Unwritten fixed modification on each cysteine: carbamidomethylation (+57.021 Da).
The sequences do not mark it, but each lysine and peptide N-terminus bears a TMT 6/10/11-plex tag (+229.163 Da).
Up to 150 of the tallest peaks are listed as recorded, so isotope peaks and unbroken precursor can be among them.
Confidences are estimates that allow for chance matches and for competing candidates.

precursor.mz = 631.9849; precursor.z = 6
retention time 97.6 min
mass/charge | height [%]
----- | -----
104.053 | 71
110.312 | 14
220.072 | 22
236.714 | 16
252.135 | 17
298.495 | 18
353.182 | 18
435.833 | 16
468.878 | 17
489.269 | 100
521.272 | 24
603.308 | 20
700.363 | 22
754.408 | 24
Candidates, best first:
* GAMPPAPVPPGTPAPPGPATMMPDGTLGLT(ph)PPTTER | uncertain
* GAMPPAPVPPGT(ph)PAPPGPATMMPDGTLGLTPPTTER | outside chance
These differ only in where the modification sits.
Observed mass: 3785.866 Da
Annotation (best match): 489.269: b3 | 104.053: imm(M) | 521.272: PPGTPA internal | 754.408: b6 | 700.363: y6 | 603.308: y5 | 353.182: PPGT internal | 252.135: PPG internal

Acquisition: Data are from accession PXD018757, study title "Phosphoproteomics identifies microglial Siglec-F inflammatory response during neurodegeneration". In terms of species, the sample is from Mus musculus. Digestion of the proteins employed trypsin. Acquired with HCD fragmentation.